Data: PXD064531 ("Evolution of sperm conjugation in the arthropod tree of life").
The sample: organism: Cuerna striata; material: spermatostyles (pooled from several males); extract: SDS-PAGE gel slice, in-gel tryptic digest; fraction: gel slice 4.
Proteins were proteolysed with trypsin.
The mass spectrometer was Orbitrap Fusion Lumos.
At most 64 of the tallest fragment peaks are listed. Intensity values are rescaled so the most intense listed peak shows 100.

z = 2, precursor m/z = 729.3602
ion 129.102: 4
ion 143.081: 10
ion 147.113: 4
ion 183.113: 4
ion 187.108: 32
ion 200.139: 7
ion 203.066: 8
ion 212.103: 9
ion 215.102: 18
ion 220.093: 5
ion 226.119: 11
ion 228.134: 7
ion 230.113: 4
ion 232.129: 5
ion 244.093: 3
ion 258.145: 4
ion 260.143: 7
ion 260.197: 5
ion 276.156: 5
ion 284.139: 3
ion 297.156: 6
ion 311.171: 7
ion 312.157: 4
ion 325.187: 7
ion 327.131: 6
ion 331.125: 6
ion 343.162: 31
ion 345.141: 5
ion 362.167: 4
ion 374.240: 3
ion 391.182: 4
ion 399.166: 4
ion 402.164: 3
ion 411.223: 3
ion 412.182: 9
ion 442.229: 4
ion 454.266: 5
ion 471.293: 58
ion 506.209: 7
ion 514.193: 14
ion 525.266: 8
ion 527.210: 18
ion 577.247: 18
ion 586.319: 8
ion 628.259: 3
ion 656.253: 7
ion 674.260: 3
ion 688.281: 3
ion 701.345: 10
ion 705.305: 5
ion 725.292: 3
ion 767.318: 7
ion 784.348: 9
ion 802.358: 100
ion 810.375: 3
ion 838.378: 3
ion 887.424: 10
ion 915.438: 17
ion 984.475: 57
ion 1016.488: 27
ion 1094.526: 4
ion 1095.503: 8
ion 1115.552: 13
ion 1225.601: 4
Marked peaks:
mz,ion
147.113,y1 +K
276.156,y2 +E
391.182,y3 +D
506.209,y4 +D
577.247,y5 +A
705.305,y6 +Q
802.358,y7 +P
915.438,y8 +L
1016.488,y9 +T
1115.552,y10 +V
215.102,b2 +DV
343.162,b3 +Q
442.229,b4 +V
129.102,y1-H2O
258.145,y2-H2O
688.281,y6-NH3
784.348,y7-H2O
1225.601,y11-H2O
525.266,b5-H2O
187.108,a2
200.139,VQ-CO internal
226.119,PQ internal
228.134,VQ internal
297.156,PQA internal
412.182,PQAD internal
527.210,PQADD internal
656.253,PQADDE internal
Possible sequences:
#1 DVQVTLPQADDEK	99%
Mass error: +0.9 ppm
Matched intensity: 55%
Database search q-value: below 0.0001
Observed mass: 1456.706 Da
Order not shown by the fragments: D1-V2